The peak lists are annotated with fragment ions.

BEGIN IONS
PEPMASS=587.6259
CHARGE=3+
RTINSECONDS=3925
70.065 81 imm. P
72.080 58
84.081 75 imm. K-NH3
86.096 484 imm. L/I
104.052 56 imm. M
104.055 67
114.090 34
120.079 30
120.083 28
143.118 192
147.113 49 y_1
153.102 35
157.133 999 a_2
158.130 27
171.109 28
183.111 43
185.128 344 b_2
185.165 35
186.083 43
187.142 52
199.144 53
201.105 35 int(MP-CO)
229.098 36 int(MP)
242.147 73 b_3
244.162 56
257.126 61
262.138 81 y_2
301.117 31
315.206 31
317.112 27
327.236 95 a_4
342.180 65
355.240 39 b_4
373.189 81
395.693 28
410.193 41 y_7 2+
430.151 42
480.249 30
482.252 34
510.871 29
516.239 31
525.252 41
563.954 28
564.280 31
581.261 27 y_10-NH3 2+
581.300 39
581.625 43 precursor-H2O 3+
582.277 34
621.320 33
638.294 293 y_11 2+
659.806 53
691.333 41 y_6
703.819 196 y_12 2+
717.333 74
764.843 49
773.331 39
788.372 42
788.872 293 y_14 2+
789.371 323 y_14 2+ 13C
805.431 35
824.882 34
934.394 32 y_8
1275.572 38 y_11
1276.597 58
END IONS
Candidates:
  AIGLMPMIDQGEKDDK | tentative, 50%
  AIGLMPMLDQGEKDDK | tentative, 50%
Mass alone cannot separate the I and L versions.
Precursor neutral mass: 1759.856 Da

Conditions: This sample is of Morus alba origin. Conditions of this sample: material: suspension culture cells; extract: total protein, phenol extraction, tryptic digest. The protein sample was treated with trypsin for digestion. Fragment spectra were generated by CID and measured on 6550 iFunnel Q-TOF LC/MS.